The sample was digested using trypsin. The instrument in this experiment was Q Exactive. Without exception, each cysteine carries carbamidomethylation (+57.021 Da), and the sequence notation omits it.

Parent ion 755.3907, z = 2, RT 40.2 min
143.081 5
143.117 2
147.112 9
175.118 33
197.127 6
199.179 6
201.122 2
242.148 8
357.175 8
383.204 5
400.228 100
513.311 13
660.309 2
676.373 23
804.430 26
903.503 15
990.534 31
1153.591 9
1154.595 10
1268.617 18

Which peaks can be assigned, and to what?
175.118 is y1 | 400.228 is y3 | 513.311 is y4 | 676.373 is y5 | 804.430 is y6 | 903.503 is y7 | 990.534 is y8 | 1153.591 is y9 | 1268.617 is y10 | 143.081 is b2 | 242.148 is b3 | 357.175 is b4 | 383.204 is y3-NH3 | 1154.595 is y9+i

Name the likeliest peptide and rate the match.
AAVDYSVQYIPQR
P(correct): 0.99

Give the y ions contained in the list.
y1, y3, y4, y5, y6, y7, y8, y9 and y10.

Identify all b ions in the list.
b2, b3 and b4.

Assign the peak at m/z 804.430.
The peak at m/z 804.430 comes from y6, that is, the last 6 residues (QYIPQR), charge 1+.